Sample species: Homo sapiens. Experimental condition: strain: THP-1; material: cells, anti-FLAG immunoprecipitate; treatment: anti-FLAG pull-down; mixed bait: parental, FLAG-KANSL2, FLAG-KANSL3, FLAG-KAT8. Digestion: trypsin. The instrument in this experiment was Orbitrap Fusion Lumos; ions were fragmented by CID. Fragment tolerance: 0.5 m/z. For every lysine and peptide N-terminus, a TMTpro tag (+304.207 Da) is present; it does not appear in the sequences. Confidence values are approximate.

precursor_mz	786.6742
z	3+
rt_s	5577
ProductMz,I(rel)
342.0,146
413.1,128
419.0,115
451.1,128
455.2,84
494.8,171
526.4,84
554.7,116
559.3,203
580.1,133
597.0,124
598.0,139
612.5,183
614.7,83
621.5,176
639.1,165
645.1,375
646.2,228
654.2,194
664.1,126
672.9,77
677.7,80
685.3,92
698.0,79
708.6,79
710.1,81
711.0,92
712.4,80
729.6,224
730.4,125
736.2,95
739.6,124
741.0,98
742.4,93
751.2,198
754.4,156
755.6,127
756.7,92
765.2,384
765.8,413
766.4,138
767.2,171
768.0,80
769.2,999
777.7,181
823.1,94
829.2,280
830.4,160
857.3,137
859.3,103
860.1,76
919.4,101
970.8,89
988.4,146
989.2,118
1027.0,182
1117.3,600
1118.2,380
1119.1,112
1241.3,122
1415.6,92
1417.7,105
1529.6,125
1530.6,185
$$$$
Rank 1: YFDEEEPEDAPSPELDGD
Confidence: 90%
PTMs: only the fixed ones
Intensity explained: 33%
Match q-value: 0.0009
From protein: Coiled-coil domain-containing protein 97 (CCDC97, Q96F63)
Location: 326-343
Organism: Homo sapiens
Order not fixed by the main ion series: Y1-E4, P7-D9, P11-S12, P13-E14, D16-D18
Ions assigned: {"y4": 419.0, "y6": 645.1, "y8": 829.2, "y12": 1241.3, "b4": 859.3, "b5": 988.4, "b6": 1117.3, "b9++": 729.6, "b10": 1529.6, "b10++": 765.8, "b12++": 857.3, "b14++": 970.8, "b15++": 1027.0, "b3-H2O": 712.4, "y8 13C": 830.4, "b6 13C": 1118.2}